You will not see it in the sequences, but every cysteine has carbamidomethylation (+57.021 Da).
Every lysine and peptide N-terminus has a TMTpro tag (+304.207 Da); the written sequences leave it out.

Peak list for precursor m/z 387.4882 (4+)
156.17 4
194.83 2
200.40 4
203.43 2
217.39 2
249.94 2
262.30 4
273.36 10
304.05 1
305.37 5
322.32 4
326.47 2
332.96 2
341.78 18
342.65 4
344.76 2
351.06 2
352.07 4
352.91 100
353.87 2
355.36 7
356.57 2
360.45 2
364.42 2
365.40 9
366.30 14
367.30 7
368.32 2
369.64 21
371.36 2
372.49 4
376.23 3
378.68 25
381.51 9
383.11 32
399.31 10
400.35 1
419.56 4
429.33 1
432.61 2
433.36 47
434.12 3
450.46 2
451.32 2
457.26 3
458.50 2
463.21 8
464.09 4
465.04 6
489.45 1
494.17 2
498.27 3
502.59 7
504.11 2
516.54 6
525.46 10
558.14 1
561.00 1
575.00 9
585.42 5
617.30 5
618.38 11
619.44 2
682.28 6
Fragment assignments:
m/z 262.30: y2
m/z 341.78: y6^2
m/z 383.11: p-H2O^4
m/z 399.31: y3
m/z 400.35: y3 isotope
m/z 433.36: b1
m/z 498.27: y4
m/z 525.46: b4^2
m/z 575.00: b5^2
m/z 585.42: y5
Proposed peptide: QKPSVHSR [99%]
Mods: only the fixed ones
Calculated mass: 1545.9237 Da
Precursor mass error: +0.0 ppm
Share of listed intensity explained: 29%
Cleavages seen: 6 of 7
Organism: Homo sapiens
Neutral mass: 1545.924 Da

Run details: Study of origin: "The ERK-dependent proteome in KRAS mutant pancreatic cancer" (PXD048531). Taxonomy: Homo sapiens. Sample details: material: cultured cells; health: pancreatic ductal adenocarcinoma (KRAS mutant); extract: total peptides (global proteome); multiplexed conditions: SCH772984 1 uM vs vehicle (DMSO), 1 h and 24 h; fraction: 15. The protease here was trypsin. The peptide ions were fragmented by CID; the mass spectrometer was Orbitrap Fusion Lumos. Fragment m/z values are accurate only to about 0.5.